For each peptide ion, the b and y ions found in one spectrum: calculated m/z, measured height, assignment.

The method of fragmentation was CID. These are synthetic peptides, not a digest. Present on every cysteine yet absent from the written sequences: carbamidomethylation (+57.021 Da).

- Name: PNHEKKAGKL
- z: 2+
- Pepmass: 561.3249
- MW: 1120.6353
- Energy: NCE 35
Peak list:
peak 495.778 / 100.0 "b(9)(2+)"
peak 455.777 / 32.0 "y(8)(2+)"
peak 512.799 / 18.0 "y(9)(2+)"
peak 910.547 / 18.0 "y(8)"
peak 478.204 / 16.0 "b(4)"
peak 644.445 / 13.0 "y(6)"
peak 773.488 / 13.0 "y(7)"
peak 516.350 / 8.0 "y(5)"
peak 388.255 / 5.0 "y(4)"
peak 212.103 / 4.0 "b(2)"
peak 862.453 / 4.0 "b(8)"
peak 606.299 / 3.0 "b(5)"
peak 734.394 / 3.0 "b(6)"
peak 317.218 / 2.0 "y(3)"
peak 349.162 / 2.0 "b(3)"
peak 403.219 / 2.0 "b(7)(2+)"
peak 805.432 / 2.0 "b(7)"
peak 260.197 / 1.0 "y(2)"
$$$$

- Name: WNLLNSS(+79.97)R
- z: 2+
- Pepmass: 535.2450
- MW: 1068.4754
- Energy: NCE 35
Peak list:
peak 769.360 / 100.0 "y(6)"
peak 656.276 / 77.0 "y(5)"
peak 301.130 / 74.0 "b(2)"
peak 414.214 / 53.0 "b(3)"
peak 527.298 / 53.0 "b(4)"
peak 543.192 / 27.0 "y(4)"
peak 429.149 / 20.0 "y(3)"
peak 641.341 / 15.0 "b(5)"
peak 883.403 / 14.0 "y(7)"
peak 175.119 / 9.0 "y(1)"
peak 385.184 / 9.0 "y(6)(2+)"
peak 728.373 / 8.0 "b(6)"
peak 895.371 / 7.0 "b(7)"
peak 272.100 / 6.0 "y(4)(2+)"
peak 442.205 / 6.0 "y(7)(2+)"
peak 342.117 / 5.0 "y(2)"
peak 328.642 / 1.0 "y(5)(2+)"
$$$$

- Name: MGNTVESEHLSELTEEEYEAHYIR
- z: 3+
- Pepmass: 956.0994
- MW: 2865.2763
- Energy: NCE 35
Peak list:
peak 1182.535 / 100.0 "y(19)(2+)"
peak 1118.014 / 52.0 "y(18)(2+)"
peak 1232.069 / 47.0 "y(20)(2+)"
peak 1009.976 / 29.0 "y(16)(2+)"
peak 659.362 / 28.0 "y(5)"
peak 893.894 / 22.0 "b(16)(2+)"
peak 588.325 / 21.0 "y(4)"
peak 788.405 / 21.0 "y(6)"
peak 884.905 / 19.0 "y(14)(2+)"
peak 1209.553 / 19.0 "y(9)"
peak 941.447 / 18.0 "y(15)(2+)"
peak 1074.498 / 18.0 "y(17)(2+)"
peak 1080.511 / 17.0 "y(8)"
peak 1208.516 / 16.0 "b(21)(2+)"
peak 1282.593 / 14.0 "y(21)(2+)"
peak 1346.590 / 14.0 "b(23)(2+)"
peak 1290.048 / 13.0 "b(22)(2+)"
peak 451.266 / 12.0 "y(3)"
peak 1338.596 / 11.0 "y(10)"
peak 1098.488 / 10.0 "b(10)"
peak 720.326 / 9.0 "y(11)(2+)"
peak 1368.125 / 9.0 "y(23)(2+)"
peak 1427.647 / 9.0 "b(13)"
peak 1339.615 / 7.0 "y(22)(2+)"
peak 1439.644 / 7.0 "y(11)"
peak 476.238 / 6.0 "y(7)(2+)"
peak 776.868 / 6.0 "y(12)(2+)"
peak 841.389 / 6.0 "y(13)(2+)"
peak 985.404 / 6.0 "b(9)"
peak 1314.563 / 6.0 "b(12)"
peak 848.345 / 5.0 "b(8)"
peak 1104.468 / 5.0 "b(19)(2+)"
peak 1185.521 / 5.0 "b(11)"
peak 404.160 / 4.0 "b(4)"
peak 540.759 / 4.0 "y(8)(2+)"
peak 764.851 / 4.0 "b(14)(2+)"
peak 1139.986 / 4.0 "b(20)(2+)"
peak 503.228 / 3.0 "b(5)"
peak 605.280 / 3.0 "y(9)(2+)"
peak 714.327 / 3.0 "b(13)(2+)"
peak 829.372 / 3.0 "b(15)(2+)"
peak 1528.695 / 3.0 "b(14)"
peak 1552.728 / 3.0 "y(12)"
peak 288.203 / 2.0 "y(2)"
peak 303.112 / 2.0 "b(3)"
peak 330.185 / 2.0 "y(5)(2+)"
peak 549.748 / 2.0 "b(10)(2+)"
peak 632.271 / 2.0 "b(6)"
peak 657.785 / 2.0 "b(12)(2+)"
peak 669.802 / 2.0 "y(10)(2+)"
peak 951.468 / 2.0 "y(7)"
peak 1039.947 / 2.0 "b(18)(2+)"
peak 1657.737 / 2.0 "b(15)"
peak 1768.802 / 2.0 "y(14)"
peak 1786.780 / 2.0 "b(16)"
peak 719.303 / 1.0 "b(7)"
$$$$

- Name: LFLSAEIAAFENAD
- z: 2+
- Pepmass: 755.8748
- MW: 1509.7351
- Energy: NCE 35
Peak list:
peak 737.310 / 100.0 "y(7)"
peak 595.236 / 35.0 "y(5)"
peak 916.514 / 31.0 "b(9)"
peak 666.273 / 29.0 "y(6)"
peak 1063.582 / 24.0 "b(10)"
peak 845.477 / 19.0 "b(8)"
peak 774.440 / 18.0 "b(7)"
peak 661.356 / 13.0 "b(6)"
peak 448.167 / 9.0 "y(4)"
peak 850.394 / 7.0 "y(8)"
peak 1137.506 / 6.0 "y(11)"
peak 979.437 / 5.0 "y(9)"
peak 1050.474 / 4.0 "y(10)"
peak 1192.625 / 4.0 "b(11)"
peak 319.125 / 3.0 "y(3)"
peak 374.244 / 3.0 "b(3)"
peak 532.313 / 3.0 "b(5)"
peak 1306.668 / 3.0 "b(12)"
peak 261.160 / 2.0 "b(2)"
peak 461.276 / 2.0 "b(4)"
peak 1377.705 / 2.0 "b(13)"
$$$$